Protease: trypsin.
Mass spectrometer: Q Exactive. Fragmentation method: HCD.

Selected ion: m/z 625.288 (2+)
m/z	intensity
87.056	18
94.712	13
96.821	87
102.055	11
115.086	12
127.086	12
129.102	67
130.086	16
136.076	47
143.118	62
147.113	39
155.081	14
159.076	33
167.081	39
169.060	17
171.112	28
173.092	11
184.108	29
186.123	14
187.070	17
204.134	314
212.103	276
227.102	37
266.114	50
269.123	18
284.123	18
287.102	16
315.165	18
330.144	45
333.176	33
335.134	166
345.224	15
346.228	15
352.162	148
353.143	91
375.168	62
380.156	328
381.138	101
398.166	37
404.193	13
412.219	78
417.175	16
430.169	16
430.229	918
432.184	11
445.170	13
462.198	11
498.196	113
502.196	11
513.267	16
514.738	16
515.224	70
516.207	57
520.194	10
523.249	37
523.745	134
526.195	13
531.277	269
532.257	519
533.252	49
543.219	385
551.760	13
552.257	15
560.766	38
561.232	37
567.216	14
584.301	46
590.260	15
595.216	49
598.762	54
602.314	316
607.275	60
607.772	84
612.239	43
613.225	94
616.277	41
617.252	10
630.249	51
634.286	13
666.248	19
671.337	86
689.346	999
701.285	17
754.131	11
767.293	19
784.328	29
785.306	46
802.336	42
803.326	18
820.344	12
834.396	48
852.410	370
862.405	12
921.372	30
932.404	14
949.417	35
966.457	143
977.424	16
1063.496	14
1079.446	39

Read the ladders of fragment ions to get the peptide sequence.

The neutral mass calculated from the precursor m/z 625.288 and charge 2+ is 1248.561 Da.

From a start of water plus a proton (19.018), the y ions read from the C-terminal end:
y1 147.113: +128.095 = K
y2 204.134: +57.021 = G
y3 333.176: +129.042 = E
y4 430.229: +97.053 = P
y5 531.277: +101.048 = T
y6 602.314: +71.037 = A
y7 689.346: +87.032 = S
y8 852.410: +163.064 = Y
y9 966.457: +114.047 = N
y10 1063.496: +97.039 = P
Last y ion to MH+: 186.07 = tentatively W, or A + D, or E + G, order unknown

The b ladder begins at 1.007 (a proton) and is read from the N-terminus:
b(n) 187.070: +186.063 = tentatively W, or A + D, or E + G, order unknown
b(n) 284.123: +97.053 = P
b(n) 398.166: +114.043 = N
b(n) 561.232: +163.066 = Y
b(n) 820.344: +259.112 = tentatively C(+57.02) + V, or M + Q, order unknown

Partial sequence: <gap 186.063>PNYSATPEGK.

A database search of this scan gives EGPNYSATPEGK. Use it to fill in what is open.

186.063 Da is EG, whose residues add up to 186.064.
Calculated mass 1248.562 Da; observed 1248.561 Da.

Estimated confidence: confident
Fragment ions: imm N at 87.056, a1+ at 102.055, int. GP-CO at 127.086, y1-H2O+ at 129.102, y1-NH3+ at 130.086, imm Y at 136.076, y1+ at 147.113, int. GP at 155.081, a2+ at 159.076, b2-H2O+ at 169.060, int. AT at 173.092, int. PN-CO at 184.108, y2-H2O+ at 186.123, b2+ at 187.070, y2+ at 204.134, int. PN at 212.103, int. PE at 227.102, b3-H2O+ at 266.114, int. GPN at 269.123, b3+ at 284.123, y3-H2O+ at 315.165, y3+ at 333.176, int. PNY at 375.168, b4-H2O+ at 380.156, b4-NH3+ at 381.138, b4+ at 398.166, y4-H2O+ at 412.219, y4+ at 430.229, int. PNYS at 462.198, y5-H2O+ at 513.267, y10-H2O++ at 523.249, y10-NH3++ at 523.745, y5+ at 531.277, y10++ at 532.257, b5-H2O+ at 543.219, y11-H2O++ at 551.760, y11-NH3++ at 552.257, y11++ at 560.766, b5+ at 561.232, y6-H2O+ at 584.301, y6+ at 602.314, parent-H2O++ at 616.277, b6-H2O+ at 630.249, int. PNYSAT at 634.286, y7-H2O+ at 671.337, y7+ at 689.346, b7-H2O+ at 701.285, b8-H2O+ at 802.336, b8-NH3+ at 803.326, b8+ at 820.344, y8-H2O+ at 834.396, y8+ at 852.410, y9-NH3+ at 949.417, y9+ at 966.457, y10+ at 1063.496